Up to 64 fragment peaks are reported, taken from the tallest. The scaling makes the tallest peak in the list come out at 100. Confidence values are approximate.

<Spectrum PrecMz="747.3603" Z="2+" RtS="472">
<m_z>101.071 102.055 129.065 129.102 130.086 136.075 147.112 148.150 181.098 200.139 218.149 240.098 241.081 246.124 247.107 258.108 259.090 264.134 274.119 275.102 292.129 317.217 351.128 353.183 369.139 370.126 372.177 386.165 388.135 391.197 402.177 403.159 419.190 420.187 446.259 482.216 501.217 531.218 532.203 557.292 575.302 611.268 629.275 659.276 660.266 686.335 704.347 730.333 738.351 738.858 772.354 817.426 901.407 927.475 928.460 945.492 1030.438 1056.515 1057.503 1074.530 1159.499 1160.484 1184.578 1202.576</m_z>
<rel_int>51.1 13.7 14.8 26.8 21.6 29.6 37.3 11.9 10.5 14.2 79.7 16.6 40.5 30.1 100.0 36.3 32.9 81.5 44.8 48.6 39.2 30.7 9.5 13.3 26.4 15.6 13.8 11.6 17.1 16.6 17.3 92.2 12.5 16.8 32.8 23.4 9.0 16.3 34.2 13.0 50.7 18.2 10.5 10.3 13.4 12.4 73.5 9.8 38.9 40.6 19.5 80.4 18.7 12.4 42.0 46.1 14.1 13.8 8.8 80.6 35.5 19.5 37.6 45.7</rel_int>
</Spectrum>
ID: QYQEQLEEEVAK, secure, 99%
Modified residues: none
Chemical formula: C64H100N16O25
Error: +1.0 ppm
Share of listed intensity explained: 84%
Precursor neutral mass: 1492.706 Da
Interpreted peaks:
- y1, 147.112
- y2, 218.149
- y3, 317.217
- y4, 446.259
- y5, 575.302
- y6, 704.347
- y7, 817.426
- y8, 945.492
- y9, 1074.530
- y10, 1202.576
- b2, 292.129
- b3, 420.187
- y1-H2O, 129.102
- y1-NH3, 130.086
- y2-H2O, 200.139
- y5-H2O, 557.292
- y6-H2O, 686.335
- y8-H2O, 927.475
- y8-NH3, 928.460
- y9-H2O, 1056.515
- y9-NH3, 1057.503
- y10-H2O, 1184.578
- b2-H2O, 274.119
- b2-NH3, 275.102
- b3-H2O, 402.177
- b3-NH3, 403.159
- b4-H2O, 531.218
- b4-NH3, 532.203
- b5-H2O, 659.276
- b5-NH3, 660.266
- b6-H2O, 772.354
- b7-H2O, 901.407
- b8-H2O, 1030.438
- b9-H2O, 1159.499
- b9-NH3, 1160.484
- a1, 101.071
- a2, 264.134
- prec-H2O++, 738.351
- int QE-H2O, 240.098
- int EE-H2O, 241.081
- int QE, 258.108
- int EE, 259.090
- int EEE-H2O, 370.126
- int LEE, 372.177
- int QEQ, 386.165
- int EEE, 388.135
- int LEEE, 501.217
- imm. E, 102.055
- imm. Y, 136.075
- prec-H2O++ isotope, 738.858

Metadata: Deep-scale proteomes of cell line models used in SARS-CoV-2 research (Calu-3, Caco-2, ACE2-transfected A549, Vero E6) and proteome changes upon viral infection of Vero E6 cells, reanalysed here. The peptides result from digestion with trypsin. Mass spectrometer: Orbitrap Fusion Lumos.